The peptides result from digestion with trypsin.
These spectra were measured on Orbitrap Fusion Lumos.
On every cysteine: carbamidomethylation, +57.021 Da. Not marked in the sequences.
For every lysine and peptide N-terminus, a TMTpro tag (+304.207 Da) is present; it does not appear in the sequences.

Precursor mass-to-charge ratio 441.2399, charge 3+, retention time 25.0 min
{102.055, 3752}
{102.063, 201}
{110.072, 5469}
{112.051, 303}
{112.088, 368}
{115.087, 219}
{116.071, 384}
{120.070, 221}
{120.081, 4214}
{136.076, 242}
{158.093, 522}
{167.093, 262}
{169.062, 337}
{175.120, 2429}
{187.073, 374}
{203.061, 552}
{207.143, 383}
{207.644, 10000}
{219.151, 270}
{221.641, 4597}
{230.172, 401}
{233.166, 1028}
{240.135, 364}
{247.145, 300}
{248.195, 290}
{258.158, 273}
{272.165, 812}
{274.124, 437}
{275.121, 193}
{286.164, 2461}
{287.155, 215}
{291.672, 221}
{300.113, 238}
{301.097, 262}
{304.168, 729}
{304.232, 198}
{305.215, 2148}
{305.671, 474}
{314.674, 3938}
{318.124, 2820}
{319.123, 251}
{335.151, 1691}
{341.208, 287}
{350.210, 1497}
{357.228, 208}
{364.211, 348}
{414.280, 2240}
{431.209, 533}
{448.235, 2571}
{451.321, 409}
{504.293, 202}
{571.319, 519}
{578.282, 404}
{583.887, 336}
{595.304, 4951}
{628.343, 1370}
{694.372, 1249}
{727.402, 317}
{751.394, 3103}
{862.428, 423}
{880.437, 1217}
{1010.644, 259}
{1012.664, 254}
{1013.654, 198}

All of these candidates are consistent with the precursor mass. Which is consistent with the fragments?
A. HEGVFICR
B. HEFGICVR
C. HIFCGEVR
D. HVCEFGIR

HEGVFICR (A).

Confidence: 0.99
Ion assignments:
- immonium E, 102.055
- immonium H, 110.072
- immonium R-NH3, 112.088
- immonium F, 120.081
- y1-NH3, 158.093
- int(EG-H2O), 169.062
- y1, 175.120
- int(EG), 187.073
- int(VF-CO), 219.151
- b1++, 221.641
- int(VF), 247.145
- int(IC), 274.124
- b2++, 286.164
- int(GVF), 304.168
- whole tag, 305.215
- b3-H2O++, 305.671
- b3++, 314.674
- y2-NH3, 318.124
- y2, 335.151
- b4++, 364.211
- a1, 414.280
- y3-NH3, 431.209
- y3, 448.235
- b2, 571.319
- y4-NH3, 578.282
- y4, 595.304
- b3, 628.343
- y5, 694.372
- b4, 727.402
- y6, 751.394
- y7-H2O, 862.428
- y7, 880.437